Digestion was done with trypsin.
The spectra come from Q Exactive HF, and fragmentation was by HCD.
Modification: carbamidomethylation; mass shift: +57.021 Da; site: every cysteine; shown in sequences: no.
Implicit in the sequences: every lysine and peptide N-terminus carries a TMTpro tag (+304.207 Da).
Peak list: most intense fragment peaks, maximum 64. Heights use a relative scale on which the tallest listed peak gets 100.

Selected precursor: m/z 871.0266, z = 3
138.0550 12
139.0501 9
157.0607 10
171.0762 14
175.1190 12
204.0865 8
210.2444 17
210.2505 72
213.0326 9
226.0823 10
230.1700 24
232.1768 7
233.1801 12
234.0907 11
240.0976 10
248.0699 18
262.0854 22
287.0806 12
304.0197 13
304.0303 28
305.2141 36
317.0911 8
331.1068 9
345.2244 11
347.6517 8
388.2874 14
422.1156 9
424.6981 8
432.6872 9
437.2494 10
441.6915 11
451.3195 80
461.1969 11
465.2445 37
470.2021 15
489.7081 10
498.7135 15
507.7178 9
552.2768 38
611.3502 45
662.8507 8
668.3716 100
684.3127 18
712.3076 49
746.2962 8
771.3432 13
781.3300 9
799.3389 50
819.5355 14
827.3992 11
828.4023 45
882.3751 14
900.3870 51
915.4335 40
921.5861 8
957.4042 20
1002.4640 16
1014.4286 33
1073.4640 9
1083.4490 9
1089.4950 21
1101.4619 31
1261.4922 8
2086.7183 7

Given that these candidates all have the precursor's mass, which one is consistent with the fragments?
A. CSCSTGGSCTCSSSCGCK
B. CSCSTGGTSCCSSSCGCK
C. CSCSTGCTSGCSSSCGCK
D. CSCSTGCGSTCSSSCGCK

It is A, CSCSTGGSCTCSSSCGCK. Matches (b and y ions) = 16 for A, 14 for B, 13 for C and 14 for D.

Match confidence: confident
Assigned peaks:
- 668.3716: y3
- 451.3195: y1
- 900.3870: b5
- 799.3389: b4
- 712.3076: b3
- 611.3502: y2
- 828.4023: y4
- 915.4335: y5
- 552.2768: b2
- 465.2445: b1
- 305.2141: tag ion
- 1014.4286: b7
- 1101.4619: b8
- 262.0854: internal-CT
- 1089.4950: y7
- 957.4042: b6
- 248.0699: internal-SC
- 684.3127: a3
- 1002.4640: y6
- 882.3751: b5-H2O
- 771.3432: a4
- 234.0907: internal-CT-CO
- 437.2494: a1
- 781.3300: b4-H2O
- 422.1156: internal-CTC
- 1083.4490: b8-H2O
- 1073.4640: a8
- 1261.4922: b9